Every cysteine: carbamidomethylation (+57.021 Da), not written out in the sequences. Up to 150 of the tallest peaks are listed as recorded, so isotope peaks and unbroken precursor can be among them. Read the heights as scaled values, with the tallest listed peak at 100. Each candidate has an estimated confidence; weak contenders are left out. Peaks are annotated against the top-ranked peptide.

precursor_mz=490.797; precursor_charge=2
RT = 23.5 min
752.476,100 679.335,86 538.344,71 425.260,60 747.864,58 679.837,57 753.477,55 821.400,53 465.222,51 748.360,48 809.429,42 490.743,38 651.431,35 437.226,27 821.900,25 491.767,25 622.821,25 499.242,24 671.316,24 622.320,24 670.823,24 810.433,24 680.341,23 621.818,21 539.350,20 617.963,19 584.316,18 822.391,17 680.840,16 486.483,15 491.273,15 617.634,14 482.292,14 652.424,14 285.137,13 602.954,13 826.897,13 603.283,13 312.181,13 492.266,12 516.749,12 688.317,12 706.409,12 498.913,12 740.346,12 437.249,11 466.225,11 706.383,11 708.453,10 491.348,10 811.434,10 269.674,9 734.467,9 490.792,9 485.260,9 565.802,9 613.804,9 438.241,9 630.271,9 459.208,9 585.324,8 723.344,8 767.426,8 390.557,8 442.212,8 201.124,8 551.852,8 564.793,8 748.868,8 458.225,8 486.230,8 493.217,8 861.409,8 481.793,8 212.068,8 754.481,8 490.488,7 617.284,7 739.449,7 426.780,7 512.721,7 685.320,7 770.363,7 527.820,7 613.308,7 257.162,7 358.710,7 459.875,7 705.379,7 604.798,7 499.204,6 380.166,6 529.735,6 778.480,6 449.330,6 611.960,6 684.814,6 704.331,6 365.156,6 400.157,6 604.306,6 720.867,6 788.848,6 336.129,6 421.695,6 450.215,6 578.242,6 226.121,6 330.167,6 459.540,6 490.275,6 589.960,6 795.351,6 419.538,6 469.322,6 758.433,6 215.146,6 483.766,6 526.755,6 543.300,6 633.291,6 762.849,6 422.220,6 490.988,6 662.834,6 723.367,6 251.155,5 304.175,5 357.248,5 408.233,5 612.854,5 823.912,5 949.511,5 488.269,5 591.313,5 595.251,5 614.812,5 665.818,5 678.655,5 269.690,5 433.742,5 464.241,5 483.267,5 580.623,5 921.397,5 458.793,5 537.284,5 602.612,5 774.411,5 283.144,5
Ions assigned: 312.18 = y2, 425.26 = y3, 538.34 = y4, 269.67 = y4^2, 651.43 = y5, 752.48 = y6, 330.17 = b3, 408.23 = y3-17, 734.47 = y6-18, 201.12 = a2, 481.79 = prec-18^2, 482.29 = prec-17^2, 539.35 = y4 M+1, 753.48 = y6 M+1, 754.48 = y6 M+2
Candidate peptides: {"EVTIILHR": "99%"}
Share of listed intensity explained: 21%
Cleavages seen: 5 of 7
Stretches of unproven order: E1-V2, H7-R8

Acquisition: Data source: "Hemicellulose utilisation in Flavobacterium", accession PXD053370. Sample: Flavobacterium sp. F52. Proteins were proteolysed with trypsin. These spectra were measured on Orbitrap Fusion.